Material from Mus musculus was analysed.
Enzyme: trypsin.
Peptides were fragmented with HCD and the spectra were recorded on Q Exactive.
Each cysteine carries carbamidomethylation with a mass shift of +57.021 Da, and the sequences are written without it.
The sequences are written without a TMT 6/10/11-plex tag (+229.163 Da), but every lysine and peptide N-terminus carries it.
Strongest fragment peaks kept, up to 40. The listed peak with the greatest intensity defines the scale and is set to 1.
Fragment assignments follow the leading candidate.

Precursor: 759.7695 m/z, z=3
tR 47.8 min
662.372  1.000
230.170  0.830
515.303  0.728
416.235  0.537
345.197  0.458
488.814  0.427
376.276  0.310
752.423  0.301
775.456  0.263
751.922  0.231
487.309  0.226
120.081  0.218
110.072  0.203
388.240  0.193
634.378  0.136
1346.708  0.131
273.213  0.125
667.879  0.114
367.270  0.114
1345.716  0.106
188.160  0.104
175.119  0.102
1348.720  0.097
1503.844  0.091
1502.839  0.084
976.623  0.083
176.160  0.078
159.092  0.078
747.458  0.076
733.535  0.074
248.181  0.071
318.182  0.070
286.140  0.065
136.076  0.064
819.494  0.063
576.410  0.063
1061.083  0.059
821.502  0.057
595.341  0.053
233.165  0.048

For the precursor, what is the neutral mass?
2276.287 Da; that is (m/z − 1.00728) times 3.

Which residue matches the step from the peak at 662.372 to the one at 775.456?
The interval measures 113.084 and matches leucine or isoleucine (L/I), residue mass 113.084.

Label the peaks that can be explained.
y1	376.276
y2	733.535
y2++	367.270
y4	976.623
y4++	488.814
y7++	667.879
y9	1502.839
y9++	751.922
b1	345.197
b2	416.235
b3	515.303
b4	662.372
b5	775.456
a2	388.240
a3	487.309
a4	634.378
a5	747.458
AVF internal	318.182
imm. F	120.081
imm. W	159.092
tag ion	230.170
y9++ iso1	752.423
y9 iso1	1503.844

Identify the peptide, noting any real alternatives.
DAVFIPAGWDNEKK, probability 99%

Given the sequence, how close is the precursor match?
The m/z calculates to 759.7664, so the error is +4.1 ppm.

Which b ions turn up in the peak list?
b1, b2, b3, b4 and b5.